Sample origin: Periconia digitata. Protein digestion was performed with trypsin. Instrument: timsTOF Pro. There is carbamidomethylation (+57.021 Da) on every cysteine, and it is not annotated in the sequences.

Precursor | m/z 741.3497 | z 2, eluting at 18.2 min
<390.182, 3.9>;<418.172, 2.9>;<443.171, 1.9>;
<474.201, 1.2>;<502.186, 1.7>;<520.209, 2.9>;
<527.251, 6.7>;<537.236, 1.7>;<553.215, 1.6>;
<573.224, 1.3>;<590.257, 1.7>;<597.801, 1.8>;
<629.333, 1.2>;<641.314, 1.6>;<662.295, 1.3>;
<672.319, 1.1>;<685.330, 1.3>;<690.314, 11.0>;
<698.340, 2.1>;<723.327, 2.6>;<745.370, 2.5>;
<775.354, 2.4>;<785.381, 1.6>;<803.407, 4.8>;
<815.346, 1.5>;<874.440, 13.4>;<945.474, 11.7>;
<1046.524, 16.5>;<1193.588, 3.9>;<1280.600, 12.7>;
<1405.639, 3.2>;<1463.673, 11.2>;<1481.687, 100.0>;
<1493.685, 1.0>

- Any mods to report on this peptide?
  No, none.

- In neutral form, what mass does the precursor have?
  1480.685 Da = 2 × (m/z − 1.00728).

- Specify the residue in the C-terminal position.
  Residue: lysine (K).

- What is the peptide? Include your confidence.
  {"SNSFTAALYHQDK": 0.99}

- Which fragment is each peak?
  527.251 -> y4+, 690.314 -> y5+, 803.407 -> y6+, 874.440 -> y7+, 945.474 -> y8+, 1046.524 -> y9+, 1193.588 -> y10+, 537.236 -> b5+, 672.319 -> y5-H2O+, 785.381 -> y6-H2O+, 418.172 -> b4-H2O+, 520.209 -> b5-NH3+, 590.257 -> b6-H2O+, 775.354 -> b8-NH3+, 1481.687 -> precursor+

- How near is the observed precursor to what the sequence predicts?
  Error in ppm: -6.6 (calculated m/z 741.3546).

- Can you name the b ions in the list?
  b5.